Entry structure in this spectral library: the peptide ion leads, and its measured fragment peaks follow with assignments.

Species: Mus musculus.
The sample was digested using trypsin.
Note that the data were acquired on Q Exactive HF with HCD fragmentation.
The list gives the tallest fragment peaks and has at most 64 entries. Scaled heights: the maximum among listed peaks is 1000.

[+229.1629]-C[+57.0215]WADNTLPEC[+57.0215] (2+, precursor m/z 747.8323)
108.601 22
120.081 20
133.043 33 <Imm-C(cam)>
162.022 41
169.134 27
175.119 76
179.049 326 <y1>
181.061 32
199.108 293 <int(PE-CO)>
227.103 553 <int(PE)>
230.170 79 <intact tag>
244.093 19
261.124 20
290.081 295 <y2-H2O>
308.091 123 <y2>
313.115 26
362.206 24 <a1>
376.276 72
385.256 43
387.133 77 <y3-H2O>
390.201 138 <b1>
405.144 1000 <y3>
407.144 25
439.183 26
463.308 40
480.216 45
489.222 28
534.345 19
548.286 36 <a2>
559.784 22
576.281 133 <b2>
619.325 20 <a3>
635.394 22
647.317 143 <b3>
651.401 24
664.345 20
696.359 21
696.865 27
720.410 32
722.425 46
762.345 409 <b4>
819.477 22
848.391 25 <a5>
876.388 363 <b5>
895.474 21
905.413 29
915.435 27
932.414 25
933.410 194
949.441 224 <a6>
959.425 266 <b6-H2O>
966.551 19
967.552 27
976.443 24
977.435 586 <b6>
1018.501 44
1044.513 29
1045.501 43
1046.496 77
1048.479 20
1062.525 152 <a7>
1072.510 91 <b7-H2O>
1090.519 198 <b7>
1268.676 24
Confidence: 0.99

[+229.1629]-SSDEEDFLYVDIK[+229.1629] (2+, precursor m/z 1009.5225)
112.166 56
112.171 18
112.222 49
112.227 15
112.277 21
120.081 33 <Imm-F>
136.076 40 <Imm-Y>
169.960 15
173.150 32
175.156 20
176.160 39
188.160 34
230.170 412 <intact tag>
289.208 48 <a1>
317.202 123 <b1>
376.242 19 <a2>
376.276 428 <y1>
378.166 25 <int(YVD)>
404.234 56 <b2>
421.261 21
422.243 27
447.280 21
488.358 36
489.360 1000 <y2>
518.260 16
519.262 461 <b3>
604.387 291 <y3>
620.308 39 <a4>
648.304 141 <b4>
703.455 184 <y4>
749.354 46 <a5>
777.347 138 <b5>
794.375 18
795.358 17
820.389 26
866.518 225 <y5>
874.362 29 <b6-H2O>
891.370 25
892.373 697 <b6>
979.604 100 <y6>
1000.517 113 <p-H2O(2+)>
1011.445 51 <a7>
1021.433 17 <b7-H2O>
1039.443 322 <b7>
1124.532 63 <a8>
1126.671 205 <y7>
1134.519 22 <b8-H2O>
1152.527 344 <b8>
1241.697 56 <y8>
1287.598 34 <a9>
1315.591 203 <b9>
1370.742 37 <y9>
1414.659 102 <b10>
1499.785 80 <y10>
1511.680 24 <b11-H2O>
1529.686 347 <b11>
1614.806 19 <y11>
1642.771 42 <b12>
1701.841 24 <y12>
1788.879 30
1842.896 24
1845.907 19
1859.915 59
1860.915 126
Confidence: 0.99

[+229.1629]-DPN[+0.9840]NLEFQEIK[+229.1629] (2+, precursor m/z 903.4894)
100.385 54
100.440 51
100.492 29
120.081 29 <Imm-F>
138.851 28
173.150 32
175.119 111
213.087 28 <int(PN[+0.9840])>
216.098 28
228.134 32 <int(NL)>
230.170 371 <intact tag>
248.181 52
273.212 132
303.269 43
345.197 981 <b1>
376.276 466 <y1>
384.188 139
401.214 149
442.250 32 <b2>
458.281 59
460.260 109
485.292 37
489.360 245 <y2>
556.275 34
557.277 1000 <b3>
559.330 59 <y7-H2O(2+)>
569.258 46 <int(PN[+0.9840]NLE)>
618.403 125 <y3>
671.320 108 <b4>
722.390 50 <y10-H2O(2+)>
731.393 208 <y10(2+)>
746.462 106 <y4>
784.403 53 <b5>
804.458 47
861.447 596
880.981 30
887.426 561
893.529 233 <y5>
894.552 58
894.980 112 <p-NH3(2+)>
913.447 114 <b6>
933.518 31
960.483 52
973.429 42
1022.573 92 <y6>
1060.514 46 <b7>
1135.659 74 <y7>
1188.577 40 <b8>
1232.679 66 <y8-NH3>
1249.700 599 <y8>
1304.660 45
1306.670 41
1307.673 48
1317.619 105 <b9>
1318.600 54
1364.730 85 <y9>
1430.704 78 <b10>
1443.770 28 <y10-H2O>
1444.771 49 <y10-H2O iso1>
1461.780 415 <y10>
1576.809 37
1647.848 42
1648.845 122
1650.852 117
Confidence: 0.99

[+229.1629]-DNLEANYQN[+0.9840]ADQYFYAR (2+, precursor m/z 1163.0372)
112.164 38
138.055 42
175.119 62 <y1>
230.170 116 <intact tag>
235.119 216
303.265 47
329.121 33
345.197 144 <b1>
376.276 90
399.152 70
421.198 73
438.163 37
456.173 79
459.240 102 <b2>
505.319 239
541.263 90
544.330 74 <a3>
569.257 109
572.325 94 <b3>
620.347 52
673.372 50 <a4>
701.368 203 <b4>
715.351 112
749.373 30
772.405 91 <b5>
777.368 58
780.342 32
783.410 92
803.371 50
847.411 226 <y6>
886.449 116 <b6>
893.437 106
912.454 34
989.448 31
990.462 34
991.484 36
999.477 80
1006.412 62
1008.505 34
1009.505 1000
1033.474 321 <y8>
1049.512 68 <b7>
1052.478 44
1083.530 38
1114.457 33
1121.439 78
1131.483 45 <y9-NH3>
1133.521 37
1142.030 82
1147.407 37
1148.499 85 <y9>
1154.530 71 <p-NH3(2+)>
1155.025 123 <p-NH3(2+) iso1>
1177.571 95 <b8>
1195.584 287
1274.559 44
1276.565 44 <y10>
1292.598 117 <b9>
1332.644 49
1429.696 271
1478.661 53 <b11>
1624.700 37 <y13>
1625.708 48 <y13 iso1>
2168.927 32
Confidence: 0.99

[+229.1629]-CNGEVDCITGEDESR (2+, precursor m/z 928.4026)
103.153 278
103.157 118
103.209 200
103.213 88
103.264 91
110.072 162
138.055 369
158.093 133 <y1-NH3>
168.066 141
175.119 584 <y1>
204.087 170
230.170 744 <intact tag>
235.119 109
245.125 120 <y2-NH3>
248.181 212
262.151 779 <y2>
290.087 100
303.266 86
305.184 106 <a1>
333.180 175 <b1>
345.198 86
373.183 90 <y3-H2O>
376.276 250
391.194 1000 <y3>
393.706 99
433.298 198
447.223 165 <b2>
506.222 312 <y4>
558.308 174
605.293 97 <a4>
633.286 464 <b4>
692.285 219 <y6>
732.355 241 <b5>
761.367 133
793.333 340 <y7>
847.382 863 <b6>
849.375 89
851.435 91
906.403 213
906.892 95
911.404 135
918.881 108
919.396 664 <p-H2O(2+)>
949.376 84
950.391 373 <b7>
1009.421 808 <y9>
1035.478 112 <a8>
1063.475 302 <b8>
1124.453 191 <y10>
1164.521 162 <b9>
1223.521 196 <y11>
1299.461 111
1349.579 108
1350.586 251 <b11>
1352.577 89
1409.587 150 <y13>
1464.600 145
1465.611 459 <b12>
1523.621 109 <y14>
1594.656 218 <b13>
1626.633 166
1681.665 134
1697.670 331
1698.675 516
Confidence: 0.99

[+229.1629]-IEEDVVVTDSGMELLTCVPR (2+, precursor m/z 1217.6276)
110.072 147
135.343 80
138.055 1000
168.066 383
173.056 77
175.119 84 <y1>
186.076 138
204.087 404
230.171 629 <intact tag>
248.181 97
255.145 94 <y2-NH3>
272.172 136 <y2>
290.087 150
315.260 174 <a1>
343.255 282 <b1>
366.140 169
376.276 461
459.241 89
468.210 130
472.297 252 <b2>
494.273 154
505.319 198
537.262 230
575.298 83 <y5>
595.303 88
601.340 156 <b3>
604.388 75
626.421 65
636.428 98
688.380 63 <y6>
715.429 83
716.367 837 <b4>
734.440 83
751.455 289
801.466 100 <y7>
815.436 414 <b5>
829.472 84
848.435 71
914.504 470 <b6>
918.465 83
942.445 102
968.426 103
985.453 386
1013.573 298 <b7>
1031.547 101
1034.008 209
1035.495 88
1130.616 136
1196.114 72
1202.490 103
1205.603 373 <y11>
1229.648 207 <b9>
1320.635 70 <y12>
1334.189 119
1372.743 83
1421.678 195 <y13>
1443.783 73
1475.870 150
1520.747 202 <y14>
1619.816 133 <y15>
1620.818 155 <y15 iso1>
1718.884 125 <y16>
1719.887 156 <y16 iso1>
2093.010 68
Confidence: 0.99